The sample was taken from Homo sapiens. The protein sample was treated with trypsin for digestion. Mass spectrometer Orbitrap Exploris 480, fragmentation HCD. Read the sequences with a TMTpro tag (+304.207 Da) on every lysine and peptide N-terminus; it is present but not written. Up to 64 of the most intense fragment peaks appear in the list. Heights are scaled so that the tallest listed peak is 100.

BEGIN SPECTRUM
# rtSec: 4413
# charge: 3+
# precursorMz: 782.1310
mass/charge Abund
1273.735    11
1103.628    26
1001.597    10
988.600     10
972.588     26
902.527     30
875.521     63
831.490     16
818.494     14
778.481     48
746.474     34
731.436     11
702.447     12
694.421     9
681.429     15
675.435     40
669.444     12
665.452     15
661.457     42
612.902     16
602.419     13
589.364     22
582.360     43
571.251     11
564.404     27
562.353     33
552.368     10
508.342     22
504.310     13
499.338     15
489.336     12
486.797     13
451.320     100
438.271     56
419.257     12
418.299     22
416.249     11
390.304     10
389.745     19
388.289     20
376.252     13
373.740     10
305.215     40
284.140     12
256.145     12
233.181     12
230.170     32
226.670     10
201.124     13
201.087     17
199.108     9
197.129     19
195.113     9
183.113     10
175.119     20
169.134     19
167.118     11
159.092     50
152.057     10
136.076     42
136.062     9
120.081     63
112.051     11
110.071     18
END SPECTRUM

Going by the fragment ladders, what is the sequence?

The precursor appears at m/z 782.1310 with charge 3+; its neutral mass is 2343.371 Da.

Reading from the C-terminal end, the y series starts at water plus a proton (19.018):
y1 451.320: +432.302 = K(+304.21)
y2 582.360: +131.040 = M
y3 681.429: +99.069 = V
y4 778.481: +97.052 = P
y6 972.588: +194.107 = possibly P + P
From the end of the y ladder to the whole peptide (MH+): 1371.79 = a stretch that the mass alone does not identify

b series (read from the N-terminus; start 1.007, a proton):
b1 418.299: +417.292 = L/I with the terminal +304.21
b3 562.353: +144.054 = a mass that would fit G + S
b4 675.435: +113.082 = L/I
b5 746.474: +71.039 = A
b6 875.521: +129.047 = E
b7 988.600: +113.079 = L/I
b8 1103.628: +115.028 = D
b10 1273.735: +170.107 = a mass that would fit A + V, or G + L/I

Given the precursor mass, the b ion at 1273.735 and the y ion at 972.588 break bonds that are 99.06 apart: V

Putting the steps together: L[gap 144.054]LAELD[gap 170.107]V[gap 194.107]PVMK. This is not a full sequence. L stands for leucine or isoleucine, which have the same mass.

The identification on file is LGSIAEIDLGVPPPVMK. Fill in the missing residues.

144.054 Da is GS, whose residues add up to 144.053.
170.107 Da is LG, whose residues add up to 170.106.
194.107 Da is PP, whose residues add up to 194.106.
The whole peptide comes to 2343.373 Da, against 2343.371 measured.

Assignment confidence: 99%
Peak labels: {"y1": 451.320, "b6": 875.521, "y5++": 438.271, "y4": 778.481, "y2": 582.360, "whole tag": 305.215, "b4": 675.435, "b5": 746.474, "b3": 562.353, "y6": 972.588, "b8": 1103.628, "b1": 418.299, "internal VP-CO": 169.134, "y4++": 389.745, "internal VP": 197.129, "internal AE": 201.087, "y3": 681.429, "y6++": 486.797, "internal SI": 201.124, "b10": 1273.735, "internal PP-CO": 167.118, "internal SI-H2O": 183.113, "a1": 390.304, "b7": 988.600, "internal PP": 195.113}